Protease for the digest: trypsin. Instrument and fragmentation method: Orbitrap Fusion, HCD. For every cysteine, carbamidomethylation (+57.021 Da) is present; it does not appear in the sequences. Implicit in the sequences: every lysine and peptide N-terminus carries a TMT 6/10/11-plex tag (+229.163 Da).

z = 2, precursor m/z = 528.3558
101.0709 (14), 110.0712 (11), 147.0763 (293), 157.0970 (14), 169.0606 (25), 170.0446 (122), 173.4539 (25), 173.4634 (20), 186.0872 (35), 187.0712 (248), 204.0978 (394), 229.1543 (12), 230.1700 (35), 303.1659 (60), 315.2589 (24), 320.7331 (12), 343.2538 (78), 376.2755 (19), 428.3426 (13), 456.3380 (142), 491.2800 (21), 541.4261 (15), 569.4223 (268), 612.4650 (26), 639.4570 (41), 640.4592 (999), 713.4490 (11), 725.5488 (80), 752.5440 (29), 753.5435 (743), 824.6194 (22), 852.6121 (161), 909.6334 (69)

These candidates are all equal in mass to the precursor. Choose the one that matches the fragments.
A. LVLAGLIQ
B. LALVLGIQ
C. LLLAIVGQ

Choose C, LLLAIVGQ. Compare the matched b and y ions: 4 for A, 4 for B and 11 for C.

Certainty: 0.99
Peak assignments: 101.0709 Q immonium, 147.0763 y_1+, 157.0970 VG internal, 186.0872 y_2-H2O+, 187.0712 y_2-NH3+, 204.0978 y_2+, 230.1700 intact tag, 303.1659 y_3+, 315.2589 a_1+, 343.2538 b_1+, 428.3426 a_2+, 456.3380 b_2+, 541.4261 a_3+, 569.4223 b_3+, 612.4650 a_4+, 640.4592 b_4+, 713.4490 y_7+, 725.5488 a_5+, 753.5435 b_5+, 824.6194 a_6+, 852.6121 b_6+, 909.6334 b_7+